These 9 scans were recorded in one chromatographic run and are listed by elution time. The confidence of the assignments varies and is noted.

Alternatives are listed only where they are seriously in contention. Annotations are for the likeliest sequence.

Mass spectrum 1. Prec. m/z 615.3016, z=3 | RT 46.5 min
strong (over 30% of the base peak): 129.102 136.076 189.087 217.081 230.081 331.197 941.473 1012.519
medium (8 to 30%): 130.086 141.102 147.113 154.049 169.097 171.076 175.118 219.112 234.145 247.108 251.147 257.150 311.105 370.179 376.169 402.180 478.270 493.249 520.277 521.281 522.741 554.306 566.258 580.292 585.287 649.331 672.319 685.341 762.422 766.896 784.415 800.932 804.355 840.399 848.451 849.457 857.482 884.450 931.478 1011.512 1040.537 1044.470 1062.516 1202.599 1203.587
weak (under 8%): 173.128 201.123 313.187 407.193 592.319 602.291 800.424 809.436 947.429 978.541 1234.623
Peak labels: 147.113: y1; 234.145: y2; 331.197: y3; 478.270: y4; 884.450: y8; 941.473: y9; 1040.537: y10; 1234.623: y12; 766.896: y16^2; 311.105: b2; 402.180: b8^2; 566.258: b12^2; 129.102: y1-H2O; 130.086: y1-NH3; 313.187: y3-H2O; 580.292: y11-H2O^2; 247.108: b2-CH4SO; 602.291: b7-CH4SO; 407.193: int. ATSF; 136.076: imm. Y
Call: YM[+15.9949]AGGIGHVGATSFFPSK selected as M+1 (confidence 0.99)
Molecular formula: C84H123N21O24S
Cleavages seen: 10 of 17

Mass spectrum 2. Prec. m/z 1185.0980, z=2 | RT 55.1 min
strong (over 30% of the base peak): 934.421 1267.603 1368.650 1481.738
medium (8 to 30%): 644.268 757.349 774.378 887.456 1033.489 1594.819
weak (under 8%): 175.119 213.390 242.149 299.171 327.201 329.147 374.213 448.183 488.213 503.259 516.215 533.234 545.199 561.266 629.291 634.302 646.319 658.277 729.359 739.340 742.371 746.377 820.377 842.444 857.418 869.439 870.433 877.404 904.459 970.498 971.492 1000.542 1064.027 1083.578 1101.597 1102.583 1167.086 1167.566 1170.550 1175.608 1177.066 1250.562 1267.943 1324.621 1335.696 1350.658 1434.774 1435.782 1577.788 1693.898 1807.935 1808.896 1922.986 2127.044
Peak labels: 175.119: y1; 374.213: y3; 503.259: y4; 820.377: y7; 877.404: y8; 934.421: y9; 1033.489: y10; 1170.550: y11; 1267.603: y12; 634.302: y12^2; 1368.650: y13; 1481.738: y14; 1594.819: y15; 1693.898: y16; 1807.935: y17; 904.459: y17^2; 1922.986: y18; 2127.044: y20; 1064.027: y20^2; 242.149: b2; 299.171: b3; 561.266: b5; 774.378: b7; 887.456: b8; 1000.542: b9; 1101.597: b10; 1335.696: b12; 1434.774: b13; 1250.562: y12-NH3; 1350.658: y13-H2O; 1577.788: y15-NH3; 658.277: b6-NH3; 757.349: b7-NH3; 869.439: b8-H2O; 870.433: b8-NH3; 1083.578: b10-H2O; 746.377: a7; 1175.608: p-H2O^2; 327.201: int. NVI; 329.147: int. DNV; 448.183: int. QGFD; 1435.782: b13 M+1
Call: LQGFDNVILTPHVGGSTEEAQR selected as M+1 (confidence 0.99)
Molecular formula: C102H162N30O35
Cleavages seen: 17 of 21

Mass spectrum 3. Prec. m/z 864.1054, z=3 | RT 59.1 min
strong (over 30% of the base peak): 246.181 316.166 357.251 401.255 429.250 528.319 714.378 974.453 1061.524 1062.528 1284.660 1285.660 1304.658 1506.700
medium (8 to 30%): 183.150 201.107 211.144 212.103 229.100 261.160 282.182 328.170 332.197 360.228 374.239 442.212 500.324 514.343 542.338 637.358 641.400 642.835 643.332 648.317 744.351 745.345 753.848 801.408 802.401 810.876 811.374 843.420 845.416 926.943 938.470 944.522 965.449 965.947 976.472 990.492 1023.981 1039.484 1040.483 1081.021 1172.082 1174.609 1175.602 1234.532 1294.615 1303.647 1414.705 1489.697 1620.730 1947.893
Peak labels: 374.239: y3; 714.378: y6; 801.408: y7; 938.470: y8; 1294.615: y11; 1506.700: y13; 753.848: y13^2; 1620.730: y14; 810.876: y14^2; 1947.893: y17; 974.453: y17^2; 1023.981: y18^2; 211.144: b2; 282.182: b3; 429.250: b4; 542.338: b5; 641.400: b6; 745.345: y13-NH3^2; 965.449: y17-H2O^2; 965.947: y17-NH3^2; 183.150: a2; 401.255: a4; 316.166: int. PAF; 328.170: int. VPM; 332.197: int. AFI; 360.228: int. FIV; 442.212: int. PMVN; 528.319: int. PAFIV; 811.374: y14^2 M+1
Call: IPAFIVPMVNPDNNQHSPNENLK selected as M+2 (confidence 0.99)
Molecular formula: C114H178N32O35S
Cleavages seen: 12 of 22
From protein: Acetylornithine deacetylase/Succinyl-diaminopimelate desuccinylase (SAMN05192545_0482, A0ABY0U2C1)

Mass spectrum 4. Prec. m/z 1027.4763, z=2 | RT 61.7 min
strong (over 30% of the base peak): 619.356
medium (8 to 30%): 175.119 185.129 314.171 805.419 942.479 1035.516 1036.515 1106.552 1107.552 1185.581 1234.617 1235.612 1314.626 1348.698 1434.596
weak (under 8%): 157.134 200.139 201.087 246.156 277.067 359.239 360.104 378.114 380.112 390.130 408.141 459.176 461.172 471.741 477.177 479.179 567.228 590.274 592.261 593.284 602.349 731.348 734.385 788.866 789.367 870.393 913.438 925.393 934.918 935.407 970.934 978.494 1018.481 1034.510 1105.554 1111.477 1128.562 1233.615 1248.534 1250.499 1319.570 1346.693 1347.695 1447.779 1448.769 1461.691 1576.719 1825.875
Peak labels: 175.119: y1; 246.156: y2; 359.239: y3; 619.356: y5; 734.385: y6; 805.419: y7; 942.479: y8; 471.741: y8^2; 1128.562: y9; 1185.581: y10; 1314.626: y11; 1461.691: y12; 731.348: y12^2; 1576.719: y13; 788.866: y13^2; 870.393: y14^2; 934.918: y15^2; 185.129: b2; 314.171: b3; 592.261: b5; 925.393: b8; 1111.477: b9; 1248.534: b10; 1319.570: b11; 1434.596: b12; 157.134: a2; 201.087: int. AE; 390.130: int. EYD-H2O; 408.141: int. EYD; 479.179: int. AEYD; 789.367: y13^2 M+1
Call: LAEYDFEGWHADPYIAR selected as M+1 (confidence 0.99)
Molecular formula: C96H129N23O28
Cleavages seen: 14 of 16

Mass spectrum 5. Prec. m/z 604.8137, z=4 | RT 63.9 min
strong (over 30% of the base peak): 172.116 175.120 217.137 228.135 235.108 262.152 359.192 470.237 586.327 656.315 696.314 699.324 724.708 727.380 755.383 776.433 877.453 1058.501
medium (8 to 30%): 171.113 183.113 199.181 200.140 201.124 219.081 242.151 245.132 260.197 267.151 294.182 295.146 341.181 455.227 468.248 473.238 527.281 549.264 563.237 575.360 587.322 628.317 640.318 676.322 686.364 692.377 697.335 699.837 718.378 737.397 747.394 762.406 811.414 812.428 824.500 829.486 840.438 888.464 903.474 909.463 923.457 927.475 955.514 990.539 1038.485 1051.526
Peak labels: 294.182: y2; 183.113: y3^2; 575.360: y5; 776.433: y8; 563.237: b5; 676.322: b6; 699.324: b12^2
Call: KGDMMLIEDHINLQGGSPLAFK selected as M+2 (confidence 0.45)

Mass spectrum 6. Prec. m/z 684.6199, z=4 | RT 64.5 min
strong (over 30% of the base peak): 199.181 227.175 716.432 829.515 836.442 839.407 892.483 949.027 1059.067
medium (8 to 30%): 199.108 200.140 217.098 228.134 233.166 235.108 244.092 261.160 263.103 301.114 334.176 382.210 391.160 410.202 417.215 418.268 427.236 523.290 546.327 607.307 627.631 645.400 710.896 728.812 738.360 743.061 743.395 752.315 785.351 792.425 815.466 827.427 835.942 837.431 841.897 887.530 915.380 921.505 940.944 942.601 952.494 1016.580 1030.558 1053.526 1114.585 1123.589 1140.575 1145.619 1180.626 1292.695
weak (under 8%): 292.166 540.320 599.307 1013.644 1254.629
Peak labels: 418.268: y4; 546.327: y5; 645.400: y6; 887.530: y8; 1016.580: y9; 1145.619: y10; 1292.695: y11; 710.896: y12^2; 792.425: y13^2; 835.942: y14^2; 892.483: y15^2; 949.027: y16^2; 1030.558: y17^2; 1059.067: y18^2; 1180.626: y20^2; 836.442: y21^3; 227.175: b2; 827.427: y14-NH3^2; 1114.585: y19-NH3^2; 199.181: a2; 200.140: int. VQ-CO; 228.134: int. VQ; 233.166: int. LF-CO; 235.108: int. FD-CO; 244.092: int. DQ; 261.160: int. LF; 263.103: int. FD; 292.166: int. YK; 301.114: int. DQG; 334.176: int. GYI; 391.160: int. FDQ
Call: ILFDQGYILSYKFEENKVQGTIK selected as M+2 (confidence 0.98)
Molecular formula: C128H197N29O37
Cleavages seen: 16 of 22

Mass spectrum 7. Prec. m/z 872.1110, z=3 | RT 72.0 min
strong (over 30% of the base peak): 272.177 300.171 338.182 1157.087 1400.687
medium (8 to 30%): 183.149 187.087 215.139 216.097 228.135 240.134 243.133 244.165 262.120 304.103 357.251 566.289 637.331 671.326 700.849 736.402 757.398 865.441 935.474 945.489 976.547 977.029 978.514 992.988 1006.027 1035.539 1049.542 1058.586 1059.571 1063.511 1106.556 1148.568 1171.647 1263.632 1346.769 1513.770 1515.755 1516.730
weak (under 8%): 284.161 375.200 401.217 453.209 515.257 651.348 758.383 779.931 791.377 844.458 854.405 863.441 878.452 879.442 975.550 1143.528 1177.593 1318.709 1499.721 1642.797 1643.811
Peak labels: 338.182: y2; 453.209: y3; 566.289: y4; 637.331: y5; 736.402: y6; 865.441: y7; 978.514: y8; 1035.539: y9; 1263.632: y11; 1400.687: y12; 700.849: y12^2; 1513.770: y13; 757.398: y13^2; 1642.797: y14; 878.452: y15^2; 935.474: y16^2; 992.988: y17^2; 1049.542: y18^2; 1106.556: y19^2; 1157.087: y20^2; 300.171: b2; 401.217: b3; 515.257: b4; 1148.568: y20-NH3^2; 272.177: a2; 215.139: int. LE-CO; 216.097: int. TN; 228.135: int. NL; 243.133: int. LE; 1643.811: y14 M+1
Call: IWTNLDNLEIHNNGLEVALDYR selected as M+2 (confidence 0.99)
Molecular formula: C116H178N32O37
Cleavages seen: 18 of 21

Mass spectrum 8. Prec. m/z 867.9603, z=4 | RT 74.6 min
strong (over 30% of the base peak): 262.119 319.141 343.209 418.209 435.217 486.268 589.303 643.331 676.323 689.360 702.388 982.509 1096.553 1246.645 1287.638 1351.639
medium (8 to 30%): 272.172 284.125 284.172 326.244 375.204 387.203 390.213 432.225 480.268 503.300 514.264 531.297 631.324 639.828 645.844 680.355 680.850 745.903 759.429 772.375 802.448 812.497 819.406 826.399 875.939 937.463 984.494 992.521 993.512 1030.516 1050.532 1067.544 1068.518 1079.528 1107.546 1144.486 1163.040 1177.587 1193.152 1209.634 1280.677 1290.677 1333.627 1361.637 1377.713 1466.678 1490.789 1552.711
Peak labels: 284.172: y2; 992.521: y8; 1107.546: y9; 1351.639: y11; 676.323: y11^2; 1552.711: y13; 826.399: y14^2; 875.939: y15^2; 1067.544: b10; 639.828: b12^2; 1377.713: b13; 689.360: b13^2; 1490.789: b14; 745.903: b14^2; 802.448: b15^2; 1287.638: y11-CH4SO; 1333.627: y11-H2O; 1050.532: b10-NH3; 680.355: b13-H2O^2; 680.850: b13-NH3^2; 326.244: int. VII
Call: TVSSNLLQHSPNVIIIVVSNPM[+15.9949]DTMTYLVHK selected as M+2 (confidence 0.85)
Molecular formula: C153H252N40O47S2
Cleavages seen: 12 of 30

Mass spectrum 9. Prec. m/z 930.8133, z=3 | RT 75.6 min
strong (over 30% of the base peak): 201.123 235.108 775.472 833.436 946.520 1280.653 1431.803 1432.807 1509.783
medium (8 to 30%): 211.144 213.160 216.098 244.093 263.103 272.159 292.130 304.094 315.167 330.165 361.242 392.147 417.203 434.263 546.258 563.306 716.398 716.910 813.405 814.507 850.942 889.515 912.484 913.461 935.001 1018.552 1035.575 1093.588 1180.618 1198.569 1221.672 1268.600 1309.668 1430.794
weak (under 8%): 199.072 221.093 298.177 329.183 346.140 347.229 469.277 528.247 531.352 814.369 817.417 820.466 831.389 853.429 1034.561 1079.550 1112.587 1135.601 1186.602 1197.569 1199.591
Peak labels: 813.405: y6; 1112.587: y9; 1079.550: y19^2; 201.123: b2; 272.159: b3; 1280.653: y11-H2O; 912.484: y16-H2O^2
Call: SIAVFNSNDIYPIGADSVLPFEQHR selected as M+1 (confidence 0.25)

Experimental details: Sample: Maribacter sp. MAR_2009_72. The sample: strain: MAR_2009_72 (DSM 29384); material: cells; medium: HaHa_100V with 0.3 g/L casamino acids; treatment: galactose; dose: 2 g/L; time: harvest at OD600 0.25. Proteins were subjected to digestion with trypsin. MS/MS on Q Exactive HF, fragmentation by HCD.